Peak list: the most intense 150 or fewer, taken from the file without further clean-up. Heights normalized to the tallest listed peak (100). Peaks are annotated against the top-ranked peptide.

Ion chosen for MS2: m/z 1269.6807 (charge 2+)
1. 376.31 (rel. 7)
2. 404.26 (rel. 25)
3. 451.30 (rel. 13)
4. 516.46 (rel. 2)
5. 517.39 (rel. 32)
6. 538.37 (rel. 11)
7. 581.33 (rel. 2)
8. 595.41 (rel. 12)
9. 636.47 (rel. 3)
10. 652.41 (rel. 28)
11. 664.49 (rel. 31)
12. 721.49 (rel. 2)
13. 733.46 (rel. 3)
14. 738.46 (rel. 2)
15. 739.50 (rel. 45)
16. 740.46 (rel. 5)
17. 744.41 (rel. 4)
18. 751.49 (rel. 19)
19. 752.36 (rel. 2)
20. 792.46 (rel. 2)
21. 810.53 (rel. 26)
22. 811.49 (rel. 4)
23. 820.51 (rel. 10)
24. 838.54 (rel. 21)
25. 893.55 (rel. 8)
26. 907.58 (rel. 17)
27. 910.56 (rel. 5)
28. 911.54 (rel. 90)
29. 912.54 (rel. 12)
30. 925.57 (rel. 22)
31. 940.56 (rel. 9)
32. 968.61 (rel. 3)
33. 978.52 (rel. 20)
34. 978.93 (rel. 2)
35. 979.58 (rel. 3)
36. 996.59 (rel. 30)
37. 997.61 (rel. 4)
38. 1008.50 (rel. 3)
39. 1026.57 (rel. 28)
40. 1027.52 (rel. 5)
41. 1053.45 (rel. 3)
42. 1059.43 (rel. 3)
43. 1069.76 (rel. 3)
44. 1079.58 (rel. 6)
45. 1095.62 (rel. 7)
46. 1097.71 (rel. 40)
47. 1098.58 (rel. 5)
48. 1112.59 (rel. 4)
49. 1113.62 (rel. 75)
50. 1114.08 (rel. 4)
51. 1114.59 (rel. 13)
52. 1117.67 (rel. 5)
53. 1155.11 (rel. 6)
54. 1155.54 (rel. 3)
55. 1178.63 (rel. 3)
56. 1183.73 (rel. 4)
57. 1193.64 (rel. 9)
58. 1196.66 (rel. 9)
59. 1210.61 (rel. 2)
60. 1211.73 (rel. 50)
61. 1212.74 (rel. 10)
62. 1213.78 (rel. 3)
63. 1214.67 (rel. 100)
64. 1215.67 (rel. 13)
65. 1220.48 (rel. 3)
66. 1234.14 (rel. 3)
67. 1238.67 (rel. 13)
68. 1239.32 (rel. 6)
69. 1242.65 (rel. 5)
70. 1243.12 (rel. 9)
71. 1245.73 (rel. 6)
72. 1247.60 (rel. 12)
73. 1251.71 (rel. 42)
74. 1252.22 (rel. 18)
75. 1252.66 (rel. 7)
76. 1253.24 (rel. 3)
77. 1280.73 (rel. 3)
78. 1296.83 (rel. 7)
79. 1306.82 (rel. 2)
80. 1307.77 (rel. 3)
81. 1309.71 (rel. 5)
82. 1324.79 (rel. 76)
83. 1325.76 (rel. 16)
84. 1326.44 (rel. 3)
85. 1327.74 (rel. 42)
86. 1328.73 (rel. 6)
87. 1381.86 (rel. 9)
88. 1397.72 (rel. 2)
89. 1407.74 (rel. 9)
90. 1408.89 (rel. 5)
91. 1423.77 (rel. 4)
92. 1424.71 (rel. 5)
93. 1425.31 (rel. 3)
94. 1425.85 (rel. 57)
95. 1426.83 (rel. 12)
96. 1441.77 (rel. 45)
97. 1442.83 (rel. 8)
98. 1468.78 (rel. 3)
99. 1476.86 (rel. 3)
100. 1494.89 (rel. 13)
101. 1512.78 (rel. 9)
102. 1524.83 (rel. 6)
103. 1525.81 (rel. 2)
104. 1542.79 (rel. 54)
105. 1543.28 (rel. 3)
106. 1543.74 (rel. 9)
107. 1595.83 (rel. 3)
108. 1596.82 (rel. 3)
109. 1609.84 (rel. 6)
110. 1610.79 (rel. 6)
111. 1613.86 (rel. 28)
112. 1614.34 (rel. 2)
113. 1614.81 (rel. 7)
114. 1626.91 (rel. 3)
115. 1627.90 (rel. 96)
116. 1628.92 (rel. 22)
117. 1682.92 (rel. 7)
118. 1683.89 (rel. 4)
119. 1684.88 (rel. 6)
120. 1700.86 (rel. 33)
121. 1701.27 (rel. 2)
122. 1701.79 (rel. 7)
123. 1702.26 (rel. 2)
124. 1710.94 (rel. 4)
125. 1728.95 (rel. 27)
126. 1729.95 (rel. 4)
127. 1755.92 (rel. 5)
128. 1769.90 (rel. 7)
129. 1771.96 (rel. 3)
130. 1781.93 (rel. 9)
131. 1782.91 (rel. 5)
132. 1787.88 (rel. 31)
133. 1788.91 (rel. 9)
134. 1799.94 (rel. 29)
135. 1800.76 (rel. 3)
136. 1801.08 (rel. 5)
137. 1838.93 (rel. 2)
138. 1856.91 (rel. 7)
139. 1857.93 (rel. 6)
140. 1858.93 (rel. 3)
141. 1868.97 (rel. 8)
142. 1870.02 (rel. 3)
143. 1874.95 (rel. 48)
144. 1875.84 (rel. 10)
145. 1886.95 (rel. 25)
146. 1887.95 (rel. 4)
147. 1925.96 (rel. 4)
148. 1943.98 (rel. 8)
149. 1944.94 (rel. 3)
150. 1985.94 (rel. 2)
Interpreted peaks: 451.30 -> y1+; 538.37 -> y2+; 595.41 -> y3+; 652.41 -> y4+; 739.50 -> y5+; 810.53 -> y6+; 911.54 -> y7+; 1026.57 -> y8+; 1113.62 -> y9+; 1214.67 -> y10+; 1327.74 -> y11+; 1441.77 -> y12+; 1542.79 -> y13+; 1613.86 -> y14+; 1700.86 -> y15+; 1787.88 -> y16+; 1874.95 -> y17+; 404.26 -> b1+; 517.39 -> b2+; 664.49 -> b3+; 751.49 -> b4+; 838.54 -> b5+; 925.57 -> b6+; 996.59 -> b7+; 1097.71 -> b8+; 1211.73 -> b9+; 1324.79 -> b10+; 1425.85 -> b11+; 1512.78 -> b12+; 1627.90 -> b13+; 1728.95 -> b14+; 1799.94 -> b15+; 1886.95 -> b16+; 1943.98 -> b17+; 792.46 -> y6-H2O+; 893.55 -> y7-H2O+; 1008.50 -> y8-H2O+; 1095.62 -> y9-H2O+; 1196.66 -> y10-H2O+; 1309.71 -> y11-H2O+; 1423.77 -> y12-H2O+; 1424.71 -> y12-NH3+; 1524.83 -> y13-H2O+; 1595.83 -> y14-H2O+; 1682.92 -> y15-H2O+; 1769.90 -> y16-H2O+; 1856.91 -> y17-H2O+; 733.46 -> b4-H2O+; 820.51 -> b5-H2O+; 907.58 -> b6-H2O+; 978.52 -> b7-H2O+; 1079.58 -> b8-H2O+; 1193.64 -> b9-H2O+; 1306.82 -> b10-H2O+; 1307.77 -> b10-NH3+; 1407.74 -> b11-H2O+; 1494.89 -> b12-H2O+; 1609.84 -> b13-H2O+; 1710.94 -> b14-H2O+; 1781.93 -> b15-H2O+; 1868.97 -> b16-H2O+; 1925.96 -> b17-H2O+; 376.31 -> a1+; 636.47 -> a3+; 968.61 -> a7+; 1183.73 -> a9+; 1296.83 -> a10+; 1771.96 -> a15+; 740.46 -> y5+ M+1; 752.36 -> b4+ M+1; 811.49 -> y6+ M+1; 912.54 -> y7+ M+1; 997.61 -> b7+ M+1; 1027.52 -> y8+ M+1; 1098.58 -> b8+ M+1; 1212.74 -> b9+ M+1; 1215.67 -> y10+ M+1; 1325.76 -> b10+ M+1; 1328.73 -> y11+ M+1; 1426.83 -> b11+ M+1; 1442.83 -> y12+ M+1; 1628.92 -> b13+ M+1; 1729.95 -> b14+ M+1; 1788.91 -> y16+ M+1; 1800.76 -> b15+ M+1; 1875.84 -> y17+ M+1; 1887.95 -> b16+ M+1; 1944.94 -> b17+ M+1
Suggested sequence: [TMTpro]-VIFSSSATNLTSDTASGGSK[TMTpro] (0.99)
Error: -0.1 ppm; Intensity explained: 84%; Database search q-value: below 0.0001

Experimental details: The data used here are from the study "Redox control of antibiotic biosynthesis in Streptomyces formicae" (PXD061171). In terms of species, the sample is from Streptomyces formicae. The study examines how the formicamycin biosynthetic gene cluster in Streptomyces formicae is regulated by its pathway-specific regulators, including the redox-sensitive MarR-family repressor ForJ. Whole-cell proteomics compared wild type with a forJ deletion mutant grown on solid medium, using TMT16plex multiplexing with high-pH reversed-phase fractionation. Sample details: material: whole-cell biomass; medium: SFM agar; time: 5 days growth. Protease used: trypsin. Spectra were acquired by CID fragmentation; the instrument was Orbitrap Eclipse. The fragment scans are low resolution (about ±0.5 m/z).